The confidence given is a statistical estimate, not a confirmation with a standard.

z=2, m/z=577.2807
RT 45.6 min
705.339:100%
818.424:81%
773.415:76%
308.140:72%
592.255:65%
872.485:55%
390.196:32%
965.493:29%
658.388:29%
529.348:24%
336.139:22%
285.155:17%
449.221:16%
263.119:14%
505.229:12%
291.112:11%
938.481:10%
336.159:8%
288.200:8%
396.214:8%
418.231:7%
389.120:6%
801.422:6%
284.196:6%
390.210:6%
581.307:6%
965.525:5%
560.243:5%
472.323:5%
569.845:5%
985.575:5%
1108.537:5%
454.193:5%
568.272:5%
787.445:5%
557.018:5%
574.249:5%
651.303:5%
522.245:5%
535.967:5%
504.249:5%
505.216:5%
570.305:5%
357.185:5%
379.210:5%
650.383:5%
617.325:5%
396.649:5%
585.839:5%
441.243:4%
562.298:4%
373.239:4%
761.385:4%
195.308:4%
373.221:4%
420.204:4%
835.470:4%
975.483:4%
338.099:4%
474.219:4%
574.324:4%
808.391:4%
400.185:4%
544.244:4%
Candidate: [+57.0215]-MFILSDGEGK
Confidence in the match: moderate, 80%
Competing matches: M[+57.0215]FILSDGEGK (very weak, 10%)
Positional isomers that this scan does not fully resolve.
Species: Homo sapiens
Annotation (top candidate): y4 390.196, y5 505.229, y6 592.255, y7 705.339, y8 818.424, y9 965.493, b2 336.139, b3 449.221, b4 562.298, y6-H2O 574.249, a2 308.140, precursor-H2O 2+ 568.272

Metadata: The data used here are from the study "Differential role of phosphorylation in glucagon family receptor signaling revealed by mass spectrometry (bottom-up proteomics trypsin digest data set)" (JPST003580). The sample was taken from Homo sapiens. Sample conditions: strain: FreeStyle 293-F; material: cells; treatment: biotinylated GCGR antagonist; dose: 1 µM; time: 10 min. Proteins were proteolysed with trypsin.